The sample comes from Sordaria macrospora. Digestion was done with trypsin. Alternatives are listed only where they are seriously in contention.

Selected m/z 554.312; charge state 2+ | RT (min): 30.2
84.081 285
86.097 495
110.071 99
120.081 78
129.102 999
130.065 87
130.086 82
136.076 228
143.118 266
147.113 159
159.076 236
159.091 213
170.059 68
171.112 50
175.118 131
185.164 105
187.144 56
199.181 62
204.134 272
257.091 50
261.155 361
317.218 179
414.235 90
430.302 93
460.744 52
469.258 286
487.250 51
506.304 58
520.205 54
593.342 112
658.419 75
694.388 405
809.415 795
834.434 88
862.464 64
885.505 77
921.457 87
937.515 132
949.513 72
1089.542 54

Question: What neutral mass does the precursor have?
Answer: 1106.609 Da, i.e. (m/z − 1.00728) × 2.

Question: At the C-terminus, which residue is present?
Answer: R = arginine.

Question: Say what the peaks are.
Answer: [(175.118, "y1+ +R"), (506.304, "y4+ +ALF"), (593.342, "y5+ +S"), (694.388, "y6+ +T"), (809.415, "y7+ +D"), (937.515, "y8+ +K"), (469.258, "y8++"), (171.112, "b2+ +GL"), (414.235, "b4+ +KD"), (460.744, "y8-NH3++"), (143.118, "a2+"), (159.076, "SA internal"), (84.081, "imm K-NH3"), (86.097, "imm L/I"), (120.081, "imm F")]

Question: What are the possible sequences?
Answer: GLKDTSALFR
Reliability: 99%

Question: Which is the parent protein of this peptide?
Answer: Deoxyhypusine hydroxylase (LIA1, A0A8S9A426), residues 219 to 228.